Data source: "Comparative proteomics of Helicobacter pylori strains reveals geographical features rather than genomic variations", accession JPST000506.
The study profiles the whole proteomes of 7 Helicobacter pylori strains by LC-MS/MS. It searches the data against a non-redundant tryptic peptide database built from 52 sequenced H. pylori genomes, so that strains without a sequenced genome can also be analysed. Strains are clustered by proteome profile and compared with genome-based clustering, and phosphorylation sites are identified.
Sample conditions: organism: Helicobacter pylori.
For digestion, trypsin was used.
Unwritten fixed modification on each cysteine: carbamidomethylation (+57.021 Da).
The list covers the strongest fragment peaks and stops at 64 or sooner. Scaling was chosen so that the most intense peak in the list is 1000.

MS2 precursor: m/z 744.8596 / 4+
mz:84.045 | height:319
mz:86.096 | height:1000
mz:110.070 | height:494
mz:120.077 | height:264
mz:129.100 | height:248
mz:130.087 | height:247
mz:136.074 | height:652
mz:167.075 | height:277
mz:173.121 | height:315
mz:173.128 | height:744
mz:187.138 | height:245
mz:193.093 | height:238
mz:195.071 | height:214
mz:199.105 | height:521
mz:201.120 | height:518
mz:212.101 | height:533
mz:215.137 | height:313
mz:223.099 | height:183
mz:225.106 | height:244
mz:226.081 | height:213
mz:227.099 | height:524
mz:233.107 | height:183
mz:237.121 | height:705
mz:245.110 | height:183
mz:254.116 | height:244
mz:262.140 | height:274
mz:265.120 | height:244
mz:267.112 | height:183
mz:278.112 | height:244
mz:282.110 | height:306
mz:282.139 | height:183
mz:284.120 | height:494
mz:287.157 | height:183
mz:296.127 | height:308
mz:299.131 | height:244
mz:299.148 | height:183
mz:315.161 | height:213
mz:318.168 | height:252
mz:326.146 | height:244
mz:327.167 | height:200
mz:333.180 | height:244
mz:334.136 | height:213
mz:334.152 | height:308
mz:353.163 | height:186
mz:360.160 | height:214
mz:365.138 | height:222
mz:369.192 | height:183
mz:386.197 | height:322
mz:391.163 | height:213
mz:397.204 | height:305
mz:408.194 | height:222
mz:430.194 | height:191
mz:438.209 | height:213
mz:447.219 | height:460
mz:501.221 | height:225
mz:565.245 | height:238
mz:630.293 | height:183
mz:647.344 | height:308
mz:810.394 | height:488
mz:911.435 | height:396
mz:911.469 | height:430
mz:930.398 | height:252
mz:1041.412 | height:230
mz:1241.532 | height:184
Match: SLQNM[Oxidation]THSTQNPNSPEGLLTYSLNADK [very likely, 90%]
Modified residues: oxidation on M5
Formula: C124H198N36O47S
Precursor mass error: +5.4 ppm
Cleavages seen: 7 of 26
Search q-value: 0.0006
Precursor neutral mass: 2975.409 Da
Residues the ladder does not order: S1-L2, Q3-L19, S22-L23, D26-K27
Fragment annotation: y2 262.140; y3 333.180; y4 447.219; y6 647.344; y7 810.394; y8 911.435; b2 201.120; y1-H2O 129.100; y1-NH3 130.087; y2-NH3 245.110; y3-H2O 315.161; y4-NH3 430.194; b11-NH3 1241.532; a2 173.128; int(THS) 326.146; int(PEGL) 397.204; E-H2O immonium 84.045; L/I immonium 86.096; H immonium 110.070; Y immonium 136.074